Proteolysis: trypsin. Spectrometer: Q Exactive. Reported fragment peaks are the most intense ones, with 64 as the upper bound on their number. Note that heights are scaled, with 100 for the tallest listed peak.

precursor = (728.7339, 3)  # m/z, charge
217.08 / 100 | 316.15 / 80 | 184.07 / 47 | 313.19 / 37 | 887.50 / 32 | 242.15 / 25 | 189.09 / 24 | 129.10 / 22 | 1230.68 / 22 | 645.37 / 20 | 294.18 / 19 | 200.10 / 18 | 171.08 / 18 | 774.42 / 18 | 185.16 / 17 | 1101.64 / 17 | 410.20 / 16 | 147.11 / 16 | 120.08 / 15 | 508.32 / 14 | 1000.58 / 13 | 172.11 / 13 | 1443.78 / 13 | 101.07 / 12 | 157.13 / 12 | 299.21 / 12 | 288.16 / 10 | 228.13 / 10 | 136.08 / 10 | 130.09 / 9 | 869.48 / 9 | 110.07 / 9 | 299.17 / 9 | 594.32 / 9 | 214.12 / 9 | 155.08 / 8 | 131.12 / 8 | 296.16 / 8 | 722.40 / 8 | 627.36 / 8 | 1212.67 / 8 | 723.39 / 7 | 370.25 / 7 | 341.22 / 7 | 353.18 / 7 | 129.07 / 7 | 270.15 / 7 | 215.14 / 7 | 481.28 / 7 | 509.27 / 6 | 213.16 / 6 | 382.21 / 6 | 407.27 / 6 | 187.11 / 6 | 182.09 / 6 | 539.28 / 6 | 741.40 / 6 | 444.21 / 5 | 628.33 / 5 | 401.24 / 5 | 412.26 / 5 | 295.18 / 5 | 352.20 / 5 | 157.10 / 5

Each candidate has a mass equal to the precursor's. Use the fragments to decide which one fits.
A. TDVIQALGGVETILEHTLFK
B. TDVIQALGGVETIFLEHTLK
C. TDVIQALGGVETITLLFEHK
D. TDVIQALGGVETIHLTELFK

Select A (TDVIQALGGVETILEHTLFK). Matched b and y ions stand at 15 for A, 10 for B, 10 for C and 13 for D.

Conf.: secure
Peak identities:
147.11 y1+
294.18 y2+
407.27 y3+
508.32 y4+
645.37 y5+
774.42 y6+
887.50 y7+
1000.58 y8+
1101.64 y9+
1230.68 y10+
1443.78 y13+
722.40 y13++
217.08 b2+
316.15 b3+
628.33 b6+
129.10 y1-H2O+
130.09 y1-NH3+
627.36 y5-H2O+
1212.67 y10-H2O+
539.28 b5-H2O+
189.09 a2+
288.16 a3+
157.10 internal-GV
172.11 internal-QA-CO
185.16 internal-VI-CO
200.10 internal-QA
213.16 internal-VI
214.12 internal-GGV
215.14 internal-TI
228.13 internal-LGG
242.15 internal-IQ
299.17 internal-ALGG
313.19 internal-IQA
341.22 internal-VIQ
352.20 internal-HTL
412.26 internal-VIQA
101.07 Q immonium
110.07 H immonium
120.08 F immonium